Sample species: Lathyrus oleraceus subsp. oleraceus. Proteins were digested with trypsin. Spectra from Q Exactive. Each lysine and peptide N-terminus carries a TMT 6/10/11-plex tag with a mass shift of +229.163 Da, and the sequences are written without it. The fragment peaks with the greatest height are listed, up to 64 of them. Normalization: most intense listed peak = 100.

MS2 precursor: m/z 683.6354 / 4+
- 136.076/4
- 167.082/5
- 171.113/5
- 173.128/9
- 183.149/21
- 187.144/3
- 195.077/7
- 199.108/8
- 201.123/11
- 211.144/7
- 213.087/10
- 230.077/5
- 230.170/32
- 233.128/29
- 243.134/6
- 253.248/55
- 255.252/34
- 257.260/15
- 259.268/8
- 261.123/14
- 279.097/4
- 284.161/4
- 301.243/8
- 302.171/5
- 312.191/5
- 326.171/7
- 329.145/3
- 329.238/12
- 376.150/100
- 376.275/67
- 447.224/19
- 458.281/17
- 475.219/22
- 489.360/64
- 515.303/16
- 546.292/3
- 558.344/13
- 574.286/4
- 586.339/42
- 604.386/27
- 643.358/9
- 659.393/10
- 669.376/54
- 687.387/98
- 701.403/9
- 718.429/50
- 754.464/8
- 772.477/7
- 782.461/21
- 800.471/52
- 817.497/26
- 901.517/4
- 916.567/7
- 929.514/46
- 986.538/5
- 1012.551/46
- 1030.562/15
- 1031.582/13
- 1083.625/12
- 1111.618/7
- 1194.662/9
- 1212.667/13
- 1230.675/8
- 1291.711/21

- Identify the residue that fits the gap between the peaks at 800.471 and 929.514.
  A residue mass of 129.043, that of glutamate (E), matches the observed gap of 129.043.

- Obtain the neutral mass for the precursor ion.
  Taking the proton mass 1.00728 off the m/z and then multiplying by 4 gives 2730.512 Da.

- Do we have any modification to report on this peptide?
  No, none.

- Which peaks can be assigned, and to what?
  - y1, 376.275
- y2, 489.360
- y3, 604.386
- y4, 718.429
- y5, 817.497
- y6, 916.567
- y8, 1194.662
- y9, 1291.711
- b1, 329.238
- b2, 458.281
- b3, 515.303
- b4, 586.339
- b5, 687.387
- b6, 800.471
- b7, 929.514
- b8, 1030.562
- b10, 1230.675
- y4-17, 701.403
- b5-18, 669.376
- b6-18, 782.461
- b8-18, 1012.551
- b9-18, 1111.618
- b10-18, 1212.667
- a1, 301.243
- a4, 558.344
- a5, 659.393
- a6, 772.477
- a7, 901.517
- int TP-28, 171.113
- int TV-28, 173.128
- int PI-28, 183.149
- int TP, 199.108
- int TV, 201.123
- int PI, 211.144
- int ND, 230.077
- int PY-28, 233.128
- int LE, 243.134
- int PY, 261.123
- int YD, 279.097
- int TVT-18, 284.161
- int TVT, 302.171
- int TPI, 312.191
- int VND, 329.145
- int PYD, 376.150
- int PYDV, 475.219
- int PYDVV, 574.286
- imm. Y, 136.076
- tag ion, 230.170

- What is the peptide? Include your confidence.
  1) VEGATLETVTPIPYDVVNDLK (very strong)

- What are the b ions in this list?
  b1, b2, b3, b4, b5, b6, b7, b8 and b10.

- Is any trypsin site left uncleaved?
  No site was missed.

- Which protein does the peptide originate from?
  60S ribosomal protein L21-2 (KIW84_031083, A0A9D4XPN1, Pisum sativum), residues 152 to 172 (shared; other genes: 1).